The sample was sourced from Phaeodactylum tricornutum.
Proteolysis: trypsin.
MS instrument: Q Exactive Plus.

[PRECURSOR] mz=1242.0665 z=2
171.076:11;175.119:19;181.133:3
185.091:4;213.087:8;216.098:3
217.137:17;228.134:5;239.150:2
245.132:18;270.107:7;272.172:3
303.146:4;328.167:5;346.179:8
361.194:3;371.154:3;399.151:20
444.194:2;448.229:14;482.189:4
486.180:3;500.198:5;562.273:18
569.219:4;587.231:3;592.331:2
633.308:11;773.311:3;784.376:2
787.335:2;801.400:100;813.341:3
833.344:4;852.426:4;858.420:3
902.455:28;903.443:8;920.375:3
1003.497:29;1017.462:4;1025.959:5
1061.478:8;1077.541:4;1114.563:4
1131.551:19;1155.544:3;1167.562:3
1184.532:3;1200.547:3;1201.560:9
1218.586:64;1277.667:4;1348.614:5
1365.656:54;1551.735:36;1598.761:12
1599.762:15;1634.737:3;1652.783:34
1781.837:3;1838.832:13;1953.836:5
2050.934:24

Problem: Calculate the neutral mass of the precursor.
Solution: 2482.118 Da, which is the difference m/z − 1.00728 multiplied by 2.

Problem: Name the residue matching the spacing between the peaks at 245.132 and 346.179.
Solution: A difference of 101.047 is observed; it matches threonine (T), residue mass 101.048.

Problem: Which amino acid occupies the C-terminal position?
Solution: The residue is arginine (R).

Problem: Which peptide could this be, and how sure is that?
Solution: IMTSPDGETWFSQTTPAANSWR 99%

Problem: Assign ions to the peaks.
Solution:
175.12  y1
185.09  internal SP
213.09  internal PD
216.10  internal SQ
217.14  a2
245.13  b2
270.11  internal PDG
328.17  b3-H2O
346.18  b3
361.19  y2
399.15  internal PDGE
448.23  y3
500.20  internal PDGET
562.27  y4
633.31  y5
784.38  y7-NH3
801.40  y7
813.34  b8-H2O
902.46  y8
1003.50  y9
1017.46  y18-NH3++
1025.96  y18++
1131.55  y10
1201.56  y11-NH3
1218.59  y11
1348.61  y12-NH3
1365.66  y12
1551.74  y13
1652.78  y14
1781.84  y15
1838.83  y16
2050.93  y18

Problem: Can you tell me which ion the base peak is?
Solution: The signal at m/z 801.400 corresponds to y7, namely the last 7 residues (PAANSWR), charge 1+.